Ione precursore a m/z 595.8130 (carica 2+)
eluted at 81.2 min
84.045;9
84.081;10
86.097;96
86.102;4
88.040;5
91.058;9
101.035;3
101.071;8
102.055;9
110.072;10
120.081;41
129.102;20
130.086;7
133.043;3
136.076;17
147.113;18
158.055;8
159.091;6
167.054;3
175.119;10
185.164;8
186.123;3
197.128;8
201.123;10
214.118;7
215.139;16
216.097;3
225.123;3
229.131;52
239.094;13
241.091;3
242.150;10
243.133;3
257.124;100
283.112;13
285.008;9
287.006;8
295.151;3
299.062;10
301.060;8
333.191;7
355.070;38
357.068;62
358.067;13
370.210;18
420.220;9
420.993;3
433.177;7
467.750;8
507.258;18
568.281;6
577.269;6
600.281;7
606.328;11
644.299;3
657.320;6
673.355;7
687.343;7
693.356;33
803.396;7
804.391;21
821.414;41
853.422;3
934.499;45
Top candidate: (+43.01)-GGVIQSVSSWK [firm]
Formula: C52H83N15O17
Error: +1.9 ppm
Explained intensity: 59%
Protein: Protein ARK2N (ARK2N, Q96B23)
Species: Homo sapiens
Observed mass: 1189.611 Da
Stretches of unproven order: none
Fragment ions:
  257.12 b3
  86.10 L/I immonium
  229.13 a3
  934.50 y8
  821.41 y7
  693.36 y6
  804.39 y7-17
  129.10 y1-18
  507.26 y4
  147.11 y1
  370.21 b4
  606.33 y5
  242.15 int(IQ)
  84.08 K-17 immonium
  84.05 Q-17 immonium
  420.22 y3
  158.06 b2
  101.07 Q immonium
  467.75 y8(2+)
  130.09 y1-17
  333.19 y2
  803.40 y7-18
  568.28 b6-17
  159.09 W immonium
  295.15 y5-17(2+)
  216.10 int(QS)
  101.04 b1

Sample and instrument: Sample origin: Homo sapiens. Conditions of this sample: strain: U2OS; treatment: untreated; time: 0 h; extract: His10-SUMO-2 conjugate purification (denaturing). Digested with trypsin. Acquired with HCD fragmentation.